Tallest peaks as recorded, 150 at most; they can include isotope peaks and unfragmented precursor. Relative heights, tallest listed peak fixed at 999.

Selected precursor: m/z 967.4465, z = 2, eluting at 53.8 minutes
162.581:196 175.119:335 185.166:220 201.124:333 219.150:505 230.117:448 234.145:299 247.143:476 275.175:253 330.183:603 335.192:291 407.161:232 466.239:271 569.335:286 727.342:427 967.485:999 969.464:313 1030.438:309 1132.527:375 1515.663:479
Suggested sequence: VFTAGPDNYELNFMTSK - fairly high, 90%
Modified residues: none; Chemical formula: C87H128N20O28S; Mass error: -7.4 ppm; Matched intensity: 53%; Order not shown by the fragments: V1-F2, T3-A4, G5-N8, E10-L11, N12-F13, S16-K17
Annotation: 219.150 = a2, 234.145 = y2, 247.143 = b2, 330.183 = b3-H2O, 335.192 = y3, 466.239 = y4, 727.342 = y6, 969.464 = y8, 1132.527 = y9, 1515.663 = y13

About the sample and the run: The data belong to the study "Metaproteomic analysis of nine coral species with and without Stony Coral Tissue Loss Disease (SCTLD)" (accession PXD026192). The sample: organism: Pseudodiploria clivosa; material: coral nubbin (tissue with skeleton). Protease used: trypsin. The instrument in this experiment was Orbitrap Fusion Lumos.